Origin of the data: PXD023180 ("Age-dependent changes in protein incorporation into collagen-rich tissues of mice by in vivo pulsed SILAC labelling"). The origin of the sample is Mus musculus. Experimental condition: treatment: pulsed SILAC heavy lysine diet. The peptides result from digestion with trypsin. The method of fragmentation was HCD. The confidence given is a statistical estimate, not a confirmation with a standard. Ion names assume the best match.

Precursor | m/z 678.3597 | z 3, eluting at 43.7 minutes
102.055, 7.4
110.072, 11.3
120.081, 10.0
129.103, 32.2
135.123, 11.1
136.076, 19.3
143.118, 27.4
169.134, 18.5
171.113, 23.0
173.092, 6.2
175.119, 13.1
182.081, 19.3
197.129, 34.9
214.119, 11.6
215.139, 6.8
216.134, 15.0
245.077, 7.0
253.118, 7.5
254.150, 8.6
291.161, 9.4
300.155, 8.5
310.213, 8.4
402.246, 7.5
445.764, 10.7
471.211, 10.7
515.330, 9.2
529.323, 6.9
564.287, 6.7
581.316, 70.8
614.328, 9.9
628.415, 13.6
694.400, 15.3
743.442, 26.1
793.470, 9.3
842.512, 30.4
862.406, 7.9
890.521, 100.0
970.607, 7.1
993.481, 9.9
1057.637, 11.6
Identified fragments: 175.119 y1; 581.316 y5; 291.161 y5++; 694.400 y6; 793.470 y7; 890.521 y8; 445.764 y8++; 214.119 b2; 564.287 y5-NH3; 310.213 internal LPV; 102.055 immonium E; 110.072 immonium H
Likeliest peptide: VNC[+57.0215]EGQGLTALPVIPAHTR, strong, 90%
Modified residues: carbamidomethylation on C3; Calculated mass: 2032.0524 Da; Share of listed intensity explained: 40%; Protein match: Platelet glycoprotein IX (Gp9, O88186); Observed mass: 2032.057 Da; Order taken from the database: V1-N2, C3-L11, P15-T18